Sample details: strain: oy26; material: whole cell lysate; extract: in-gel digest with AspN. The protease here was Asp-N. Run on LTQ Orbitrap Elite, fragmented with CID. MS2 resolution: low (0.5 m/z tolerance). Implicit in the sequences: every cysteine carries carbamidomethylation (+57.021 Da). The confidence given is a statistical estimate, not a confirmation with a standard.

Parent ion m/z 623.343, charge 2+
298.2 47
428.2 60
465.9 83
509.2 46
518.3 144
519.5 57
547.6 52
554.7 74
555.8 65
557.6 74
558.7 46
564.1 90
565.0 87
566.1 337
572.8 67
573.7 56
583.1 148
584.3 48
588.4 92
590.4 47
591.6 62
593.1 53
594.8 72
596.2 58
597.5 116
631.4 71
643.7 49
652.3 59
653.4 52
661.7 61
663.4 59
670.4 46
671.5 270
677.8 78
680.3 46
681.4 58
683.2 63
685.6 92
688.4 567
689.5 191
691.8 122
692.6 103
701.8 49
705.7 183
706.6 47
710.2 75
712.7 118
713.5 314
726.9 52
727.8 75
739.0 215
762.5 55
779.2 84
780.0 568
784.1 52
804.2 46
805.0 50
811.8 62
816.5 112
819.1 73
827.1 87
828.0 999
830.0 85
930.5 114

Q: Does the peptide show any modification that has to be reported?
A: Modifications to report: none.

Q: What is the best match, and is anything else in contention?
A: DSINKGILERT, 0.99

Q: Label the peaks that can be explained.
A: {"688.4": "y6", "566.1": "y10++", "689.5": "y6 isotope", "518.3": "y4", "930.5": "y8", "816.5": "y7", "465.9": "y8++", "631.4": "y5", "298.2": "b3-H2O", "670.4": "y6-H2O"}